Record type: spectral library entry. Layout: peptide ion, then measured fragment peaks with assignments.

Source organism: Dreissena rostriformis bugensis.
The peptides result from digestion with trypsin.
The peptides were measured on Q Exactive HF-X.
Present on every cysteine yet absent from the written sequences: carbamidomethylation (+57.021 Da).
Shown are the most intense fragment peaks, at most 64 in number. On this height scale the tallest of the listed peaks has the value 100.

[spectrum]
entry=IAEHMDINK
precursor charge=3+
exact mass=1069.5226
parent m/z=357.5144
- 102.055 <13%> Imm-E
- 110.072 <47%> Imm-H
- 120.081 <27%>
- 129.102 <100%> y1-H2O
- 130.086 <34%> y1-NH3
- 136.076 <30%>
- 147.113 <44%> y1
- 155.082 <6%>
- 157.134 <12%> a2
- 159.113 <6%>
- 167.081 <9%>
- 171.113 <11%>
- 173.092 <9%>
- 175.119 <17%>
- 183.149 <5%>
- 186.124 <7%>
- 187.108 <5%>
- 187.144 <5%>
- 199.107 <7%>
- 201.124 <6%>
- 209.092 <5%>
- 226.119 <17%> b4^2+
- 232.141 <5%>
- 240.134 <11%>
- 244.129 <10%> y2-NH3
- 244.165 <8%>
- 246.125 <6%>
- 247.108 <8%>
- 249.098 <8%>
- 258.144 <17%>
- 261.155 <7%> y2
- 274.118 <7%>
- 276.155 <9%>
- 285.009 <6%>
- 287.008 <35%>
- 299.150 <9%>
- 308.155 <6%>
- 320.137 <5%> internal-AEH-H2O
- 320.506 <8%>
- 338.146 <13%> internal-AEH
- 369.200 <10%>
- 374.240 <6%> y3
- 379.186 <21%> y6^2+
- 384.132 <6%> internal-HMD
- 389.240 <7%>
- 423.224 <6%>
- 431.729 <9%>
- 442.674 <8%>
- 475.287 <6%>
- 478.247 <7%>
- 480.255 <17%>
- 500.240 <7%>
- 504.264 <7%>
- 552.267 <8%>
- 571.275 <5%>
- 584.213 <10%>
- 587.305 <5%>
- 597.291 <9%>
- 620.309 <11%> y5
- 633.309 <14%>
- 697.299 <5%> b6
- 757.365 <5%> y6
- 761.406 <14%>
- 862.451 <19%>
Estimated probability: 0.99